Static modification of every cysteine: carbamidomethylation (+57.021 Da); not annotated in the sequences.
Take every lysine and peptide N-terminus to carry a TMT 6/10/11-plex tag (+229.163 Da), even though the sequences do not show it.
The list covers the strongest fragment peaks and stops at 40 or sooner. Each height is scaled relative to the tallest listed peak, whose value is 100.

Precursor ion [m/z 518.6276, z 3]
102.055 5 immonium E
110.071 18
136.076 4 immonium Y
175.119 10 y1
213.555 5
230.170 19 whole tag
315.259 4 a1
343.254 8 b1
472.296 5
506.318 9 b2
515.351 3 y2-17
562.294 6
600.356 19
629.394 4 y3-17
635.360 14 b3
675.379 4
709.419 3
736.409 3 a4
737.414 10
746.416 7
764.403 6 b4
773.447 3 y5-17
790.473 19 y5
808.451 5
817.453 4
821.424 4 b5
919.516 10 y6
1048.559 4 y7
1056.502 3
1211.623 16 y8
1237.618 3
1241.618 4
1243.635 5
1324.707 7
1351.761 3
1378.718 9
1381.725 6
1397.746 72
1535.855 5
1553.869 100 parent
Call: LYEEGSNKR, probability 0.99
Modified residues: only the fixed ones
Monoisotopic mass: 1552.8615 Da
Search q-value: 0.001
Protein: Proteasome subunit alpha type-3 (PSMA3, P25788)
Neutral mass: 1552.861 Da

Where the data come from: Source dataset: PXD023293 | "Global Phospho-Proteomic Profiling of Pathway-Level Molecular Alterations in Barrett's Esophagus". This one is from Homo sapiens. Sample details: material: esophageal biopsy; multiplexed: Barrett's esophagus, paired adjacent normal and non-Barrett's control biopsies. The proteins underwent trypsin digestion. The experiment used Q Exactive HF-X as its mass spectrometer. Fragment m/z values are singly charged equivalents where a charge could be assigned, and as recorded otherwise.